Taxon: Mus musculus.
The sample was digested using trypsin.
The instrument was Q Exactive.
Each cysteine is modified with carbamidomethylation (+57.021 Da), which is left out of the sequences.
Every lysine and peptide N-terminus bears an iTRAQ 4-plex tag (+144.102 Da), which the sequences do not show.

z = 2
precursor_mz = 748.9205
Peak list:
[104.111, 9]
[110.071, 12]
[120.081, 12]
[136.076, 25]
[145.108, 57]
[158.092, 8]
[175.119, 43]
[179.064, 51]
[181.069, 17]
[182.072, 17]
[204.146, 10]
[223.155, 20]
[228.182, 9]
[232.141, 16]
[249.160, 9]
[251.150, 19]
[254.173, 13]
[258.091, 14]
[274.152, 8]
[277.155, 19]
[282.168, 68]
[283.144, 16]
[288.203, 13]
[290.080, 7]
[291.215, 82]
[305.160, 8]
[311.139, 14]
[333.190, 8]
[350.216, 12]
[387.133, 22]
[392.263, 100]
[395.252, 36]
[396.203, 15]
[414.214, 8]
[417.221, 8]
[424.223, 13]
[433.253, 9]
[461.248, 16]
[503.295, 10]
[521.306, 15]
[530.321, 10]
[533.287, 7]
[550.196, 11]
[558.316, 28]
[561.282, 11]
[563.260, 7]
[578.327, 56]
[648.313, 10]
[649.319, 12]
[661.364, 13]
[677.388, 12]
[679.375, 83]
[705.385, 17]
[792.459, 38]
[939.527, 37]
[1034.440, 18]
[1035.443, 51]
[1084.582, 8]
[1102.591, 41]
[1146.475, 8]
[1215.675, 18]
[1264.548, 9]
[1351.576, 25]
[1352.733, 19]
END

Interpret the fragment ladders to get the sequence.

The 2+ precursor ion, m/z 748.9205, has neutral mass 1495.826 Da.

From the C-terminus, the y series, with water plus one proton (19.018) as its origin:
y1 291.215: +272.197 = K(+144.10)
y2 392.263: +101.048 = T
y3 521.306: +129.043 = E
y4 578.327: +57.021 = G
y5 679.375: +101.048 = T
y6 792.459: +113.084 = L/I
y7 939.527: +147.068 = F
y8 1102.591: +163.064 = Y
y9 1215.675: +113.084 = L/I
Last y -> MH+ (whole peptide): 281.16 = H with the terminal +144.10

Reading the b ions from the N-terminus, with a proton (1.007) as the start:
b1 282.168: +281.161 = H with the terminal +144.10
b2 395.252: +113.084 = L/I
b3 558.316: +163.064 = Y
b4 705.385: +147.069 = F

Answer: the peptide is HIYFITGETK, with calculated mass 1495.828 Da. These steps cannot tell L from I.

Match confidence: 99%
Explained peaks: 110.071 is imm(H), 120.081 is imm(F), 136.076 is imm(Y), 145.108 is whole tag, 249.160 is int IY-CO, 254.173 is a1, 277.155 is int IY, 282.168 is b1, 283.144 is int YF-CO, 291.215 is y1, 311.139 is int YF, 392.263 is y2, 395.252 is b2, 424.223 is int IYF, 503.295 is y3-H2O, 521.306 is y3, 530.321 is a3, 558.316 is b3, 578.327 is y4, 661.364 is y5-H2O, 677.388 is a4, 679.375 is y5, 705.385 is b4, 792.459 is y6, 939.527 is y7, 1084.582 is y8-H2O, 1102.591 is y8, 1215.675 is y9